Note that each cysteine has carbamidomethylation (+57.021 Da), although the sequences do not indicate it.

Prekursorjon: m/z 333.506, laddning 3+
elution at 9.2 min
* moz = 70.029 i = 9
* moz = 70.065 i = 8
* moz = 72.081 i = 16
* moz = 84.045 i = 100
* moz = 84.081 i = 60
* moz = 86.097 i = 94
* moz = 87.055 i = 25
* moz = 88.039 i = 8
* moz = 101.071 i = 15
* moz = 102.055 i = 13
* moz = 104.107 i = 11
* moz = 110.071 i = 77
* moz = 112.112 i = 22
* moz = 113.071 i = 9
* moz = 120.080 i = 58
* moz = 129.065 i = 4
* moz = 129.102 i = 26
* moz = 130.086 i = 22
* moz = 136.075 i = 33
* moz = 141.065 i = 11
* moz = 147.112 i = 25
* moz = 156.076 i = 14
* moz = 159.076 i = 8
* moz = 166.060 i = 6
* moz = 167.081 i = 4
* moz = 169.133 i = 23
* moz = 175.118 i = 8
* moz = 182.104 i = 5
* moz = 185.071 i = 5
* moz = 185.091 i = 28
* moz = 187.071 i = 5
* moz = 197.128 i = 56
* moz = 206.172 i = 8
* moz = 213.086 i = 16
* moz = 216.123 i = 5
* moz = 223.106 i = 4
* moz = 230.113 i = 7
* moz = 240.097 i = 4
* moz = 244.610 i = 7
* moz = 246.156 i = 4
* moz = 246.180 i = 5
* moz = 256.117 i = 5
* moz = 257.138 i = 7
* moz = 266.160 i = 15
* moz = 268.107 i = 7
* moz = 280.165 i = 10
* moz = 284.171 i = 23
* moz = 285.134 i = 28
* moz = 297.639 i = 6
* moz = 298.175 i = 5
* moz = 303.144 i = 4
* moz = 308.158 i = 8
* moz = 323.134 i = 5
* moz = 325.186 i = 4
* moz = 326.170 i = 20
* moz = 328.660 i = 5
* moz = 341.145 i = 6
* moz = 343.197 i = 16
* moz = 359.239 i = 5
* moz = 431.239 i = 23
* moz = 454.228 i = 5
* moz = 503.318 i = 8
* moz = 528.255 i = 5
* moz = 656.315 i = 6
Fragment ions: y1 = 147.112 | y2 = 284.171 | y3 = 431.239 | y3++ = 216.123 | b2 = 197.128 | b3 = 326.170 | b4 = 454.228 | y1-H2O = 129.102 | y1-NH3 = 130.086 | y2-H2O = 266.160 | y4-NH3 = 528.255 | y5-NH3 = 656.315 | y5-NH3++ = 328.660 | b3-H2O = 308.158 | a1 = 112.112 | a2 = 169.133 | a3 = 298.175 | GE-CO internal = 159.076 | GE internal = 187.071 | FH-CO internal = 257.138 | FH internal = 285.134 | E-H2O immonium = 84.045 | K-NH3 immonium = 84.081 | L/I immonium = 86.097 | N immonium = 87.055 | Q immonium = 101.071 | E immonium = 102.055 | H immonium = 110.071 | F immonium = 120.080
First choice: [Delta:H(2)C(2)]-LGEQNFHK
Probability: 0.85
Modifications: an acetaldehyde adduct on the N-terminus | Cleavages seen: 6 of 7 | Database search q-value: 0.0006 | Observed mass: 997.496 Da

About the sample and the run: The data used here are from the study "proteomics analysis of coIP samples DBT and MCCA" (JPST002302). Origin (species): Mus musculus. Experimental condition: genotype: wild type; treatment: anti-MCCA antibody pull-down. Protease: trypsin. Instrument: Q Exactive (fragmentation by HCD).